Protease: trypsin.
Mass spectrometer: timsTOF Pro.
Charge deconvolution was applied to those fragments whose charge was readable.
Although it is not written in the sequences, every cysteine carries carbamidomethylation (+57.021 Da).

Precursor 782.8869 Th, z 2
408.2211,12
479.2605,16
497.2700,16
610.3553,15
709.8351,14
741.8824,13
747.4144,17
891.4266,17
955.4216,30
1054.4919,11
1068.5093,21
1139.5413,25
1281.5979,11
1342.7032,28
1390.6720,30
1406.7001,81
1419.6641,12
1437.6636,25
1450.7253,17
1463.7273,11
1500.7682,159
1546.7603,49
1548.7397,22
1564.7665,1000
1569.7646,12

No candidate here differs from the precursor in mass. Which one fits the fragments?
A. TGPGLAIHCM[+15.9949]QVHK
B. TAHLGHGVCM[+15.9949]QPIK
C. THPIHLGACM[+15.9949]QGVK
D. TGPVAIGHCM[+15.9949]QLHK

A; TGPGLAIHCM[+15.9949]QVHK. b and y ions matched to peaks: 10 for A, 3 for B, 2 for C and 5 for D.

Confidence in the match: 99%
Assignments:
parent 1564.7665
y12 1406.7001
y7 955.4216
y12-CH4SO 1342.7032
y9 1139.5413
y8 1068.5093
b8 747.4144
y7-CH4SO 891.4266
b6-H2O 479.2605
b6 497.2700
b7 610.3553
b13²⁺ 709.8351
b5-H2O 408.2211
y13 1463.7273
b12 1281.5979